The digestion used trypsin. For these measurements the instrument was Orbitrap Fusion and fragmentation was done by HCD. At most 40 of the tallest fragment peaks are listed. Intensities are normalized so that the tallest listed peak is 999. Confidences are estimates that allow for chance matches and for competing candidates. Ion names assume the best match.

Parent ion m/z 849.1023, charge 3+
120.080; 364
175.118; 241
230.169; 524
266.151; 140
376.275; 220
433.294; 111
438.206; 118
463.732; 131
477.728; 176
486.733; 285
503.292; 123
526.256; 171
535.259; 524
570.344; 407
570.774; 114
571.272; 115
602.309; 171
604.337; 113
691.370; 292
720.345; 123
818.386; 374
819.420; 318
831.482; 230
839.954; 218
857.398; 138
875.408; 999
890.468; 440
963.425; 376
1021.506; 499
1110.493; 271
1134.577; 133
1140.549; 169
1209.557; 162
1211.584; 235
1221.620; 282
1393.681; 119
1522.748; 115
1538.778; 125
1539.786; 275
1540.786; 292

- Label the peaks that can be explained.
  y1 at 175.118, y4 at 503.292, y5 at 604.337, y6 at 691.370, y8 at 890.468, y9 at 1021.506, y11 at 1221.620, b3 at 602.309, b5 at 818.386, b6 at 875.408, b9 at 1140.549, b10 at 1211.584, b6-H2O at 857.398, b12-H2O at 1393.681, int(PPA) at 266.151, cleaved tag at 230.169

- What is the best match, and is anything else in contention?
  [TMT6plex]-GWETDGPPAALSIMAQSTSIQR
Match confidence: 99%

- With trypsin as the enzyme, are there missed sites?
  Missed cleavages: none.

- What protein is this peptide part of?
  E3 ubiquitin-protein ligase UBR4 (UBR4, Q5T4S7), residues 499 to 520.

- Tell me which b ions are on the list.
  b3, b5, b6, b9 and b10.